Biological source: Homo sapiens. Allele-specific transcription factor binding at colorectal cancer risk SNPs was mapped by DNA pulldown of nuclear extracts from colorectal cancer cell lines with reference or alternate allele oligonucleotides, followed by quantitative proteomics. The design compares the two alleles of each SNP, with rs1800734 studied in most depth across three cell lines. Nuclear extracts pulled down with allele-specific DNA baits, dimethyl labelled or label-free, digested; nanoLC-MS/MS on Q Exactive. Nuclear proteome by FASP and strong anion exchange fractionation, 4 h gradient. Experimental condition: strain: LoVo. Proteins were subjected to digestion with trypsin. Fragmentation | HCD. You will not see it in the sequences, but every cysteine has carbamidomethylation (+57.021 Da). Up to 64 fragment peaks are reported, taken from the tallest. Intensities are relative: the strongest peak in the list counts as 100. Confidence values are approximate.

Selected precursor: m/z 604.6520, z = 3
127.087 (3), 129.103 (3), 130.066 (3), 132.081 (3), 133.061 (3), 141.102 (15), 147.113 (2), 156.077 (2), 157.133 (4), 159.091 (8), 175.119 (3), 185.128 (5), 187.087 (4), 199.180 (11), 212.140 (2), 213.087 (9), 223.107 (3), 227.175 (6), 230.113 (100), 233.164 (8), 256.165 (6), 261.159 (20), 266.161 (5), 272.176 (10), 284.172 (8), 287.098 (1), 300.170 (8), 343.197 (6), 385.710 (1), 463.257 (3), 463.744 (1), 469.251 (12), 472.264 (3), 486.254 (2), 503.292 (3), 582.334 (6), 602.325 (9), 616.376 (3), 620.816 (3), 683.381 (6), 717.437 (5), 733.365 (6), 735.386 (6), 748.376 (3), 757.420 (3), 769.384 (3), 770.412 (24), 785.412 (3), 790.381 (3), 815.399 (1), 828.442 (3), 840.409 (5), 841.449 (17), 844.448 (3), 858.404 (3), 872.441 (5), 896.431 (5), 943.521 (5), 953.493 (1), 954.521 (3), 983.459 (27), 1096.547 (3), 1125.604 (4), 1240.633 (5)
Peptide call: [Carbamyl]-IWTKDGNLASTLGQHK [confident, 99%]
PTMs: carbamylation on the N-terminus | Formula: C79H126N24O25 | Matched intensity: 27% | Residues whose order the peaks leave open: I1-W2, T3-K4, G6-N7, G13-Q14
Fragment ions:
m/z 147.113: y1
m/z 284.172: y2
m/z 469.251: y4
m/z 582.334: y5
m/z 683.381: y6
m/z 770.412: y7
m/z 385.710: y7++
m/z 841.449: y8
m/z 954.521: y9
m/z 1125.604: y11
m/z 1240.633: y12
m/z 620.816: y12++
m/z 735.386: y14++
m/z 858.404: b7
m/z 486.254: b8++
m/z 266.161: y2-H2O
m/z 840.409: b7-H2O
m/z 953.493: b8-H2O
m/z 129.103: a1
m/z 287.098: internal DGN
m/z 159.091: immonium W
Likely also present: ILSYMGELQR (2+, m/z 605.32): y1 175.119, b2 227.175, y5 602.325, y6 733.365, y7 896.431, y8 983.459, y9 1096.547